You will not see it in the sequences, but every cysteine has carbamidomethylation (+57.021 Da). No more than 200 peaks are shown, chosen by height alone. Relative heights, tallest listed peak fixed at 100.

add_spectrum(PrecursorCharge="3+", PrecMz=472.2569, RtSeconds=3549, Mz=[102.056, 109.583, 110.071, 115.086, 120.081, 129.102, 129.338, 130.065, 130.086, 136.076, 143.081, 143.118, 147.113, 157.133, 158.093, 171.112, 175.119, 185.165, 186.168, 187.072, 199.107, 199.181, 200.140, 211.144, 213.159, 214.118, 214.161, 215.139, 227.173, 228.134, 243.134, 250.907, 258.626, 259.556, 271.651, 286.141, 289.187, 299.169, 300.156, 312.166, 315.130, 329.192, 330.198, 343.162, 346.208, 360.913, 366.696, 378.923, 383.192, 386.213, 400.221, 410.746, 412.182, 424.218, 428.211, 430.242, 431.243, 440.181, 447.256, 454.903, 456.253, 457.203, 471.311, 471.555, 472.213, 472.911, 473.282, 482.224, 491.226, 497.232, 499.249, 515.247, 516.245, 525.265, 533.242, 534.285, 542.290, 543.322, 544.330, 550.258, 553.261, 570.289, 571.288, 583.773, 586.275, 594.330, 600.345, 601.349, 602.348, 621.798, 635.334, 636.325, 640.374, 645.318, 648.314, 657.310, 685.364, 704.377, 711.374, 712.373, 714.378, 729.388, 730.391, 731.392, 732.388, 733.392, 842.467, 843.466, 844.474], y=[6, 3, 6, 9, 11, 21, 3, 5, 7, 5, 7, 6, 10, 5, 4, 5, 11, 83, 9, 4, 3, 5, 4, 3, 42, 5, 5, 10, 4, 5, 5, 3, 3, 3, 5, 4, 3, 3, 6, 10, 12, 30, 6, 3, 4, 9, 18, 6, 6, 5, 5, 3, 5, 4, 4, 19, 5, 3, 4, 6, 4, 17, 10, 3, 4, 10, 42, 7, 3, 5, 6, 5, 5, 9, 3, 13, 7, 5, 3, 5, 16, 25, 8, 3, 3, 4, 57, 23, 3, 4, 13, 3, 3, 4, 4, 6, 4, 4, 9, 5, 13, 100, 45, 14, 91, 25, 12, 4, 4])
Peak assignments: y1+ (147.113), y3+ (289.187), y4+ (346.208), y5+ (447.256), y6+ (534.285), y7+ (635.334), y8+ (732.388), y8++ (366.696), b2+ (143.081), b3+ (214.118), b4+ (343.162), b5+ (457.203), b6+ (570.289), y1-H2O+ (129.102), y1-NH3+ (130.086), y2-H2O+ (200.140), y8-H2O+ (714.378), b5-NH3+ (440.181), b6-NH3+ (553.261), a2+ (115.086), a6+ (542.290), internal PTS (286.141), internal AEN (315.130), internal AENI (428.211), internal PTSTGA (515.247), E immonium (102.056), b6+ iso1 (571.288), y8+ iso1 (733.392)
Top hit: AAAENIIPTSTGAAK
Probability: 0.99
Modified residues: none
Elemental formula: C60H103N17O22
Share of listed intensity explained: 30%
Measured neutral mass: 1413.749 Da
Order not shown by the fragments: none

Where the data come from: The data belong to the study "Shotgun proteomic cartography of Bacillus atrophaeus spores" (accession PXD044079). Source species: Bacillus atrophaeus ATCC 9372. Sample details: strain: ATCC 9372; material: spores; extract: SDS-PAGE single band, trypsin digest. Enzyme used for proteolysis: trypsin. MS used: Q Exactive HF.